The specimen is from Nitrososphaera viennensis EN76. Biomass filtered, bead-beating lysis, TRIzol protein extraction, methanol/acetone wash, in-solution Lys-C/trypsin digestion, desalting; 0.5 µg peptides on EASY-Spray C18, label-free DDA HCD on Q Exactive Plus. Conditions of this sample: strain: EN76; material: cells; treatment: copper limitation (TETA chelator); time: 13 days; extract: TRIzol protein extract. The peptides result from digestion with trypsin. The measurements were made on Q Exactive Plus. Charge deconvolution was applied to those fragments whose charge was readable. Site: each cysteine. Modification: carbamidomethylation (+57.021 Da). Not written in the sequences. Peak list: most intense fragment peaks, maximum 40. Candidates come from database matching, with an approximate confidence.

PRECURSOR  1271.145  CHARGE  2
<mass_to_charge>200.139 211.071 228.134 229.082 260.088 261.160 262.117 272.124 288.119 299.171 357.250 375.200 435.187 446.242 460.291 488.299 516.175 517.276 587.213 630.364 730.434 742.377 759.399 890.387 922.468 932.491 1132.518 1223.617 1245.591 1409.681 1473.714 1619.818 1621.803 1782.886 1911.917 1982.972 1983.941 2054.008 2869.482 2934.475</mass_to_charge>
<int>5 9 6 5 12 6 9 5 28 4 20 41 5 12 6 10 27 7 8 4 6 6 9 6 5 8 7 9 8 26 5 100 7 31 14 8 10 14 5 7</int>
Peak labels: 488.30 [y4+], 730.43 [y6+ +EL], 932.49 [y8+ +SD], 1223.62 [y10+ +YQ], 1409.68 [y12+ +GE], 1619.82 [y14+ +PI], 1782.89 [y15+ +Y], 1911.92 [y16+ +E], 1982.97 [y17+ +A], 261.16 [b2+ +IF], 375.20 [b3+ +N], 630.36 [b6+ +IAA], 759.40 [b7+ +E], 922.47 [b8+ +Y], 2054.01 [b18+], 742.38 [b7-NH3+], 200.14 [internal NI-CO], 228.13 [internal NI], 262.12 [internal FN], 272.12 [internal AAE], 299.17 [internal NIA], 435.19 [internal AAEY], 446.24 [internal FNIA]
Peptide candidates: {"IFNIAAEYPIGEYQSDELLLDK": "99%"}
Mods: none | Formula: C117H177N25O38 | Monoisotopic mass: 2540.2686 Da | Backbone bonds with an ion: 11 of 21 | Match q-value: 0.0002 | From protein: Asparagine--tRNA ligase (asnS, A0A060HUY8) | Measured neutral mass: 2540.275 Da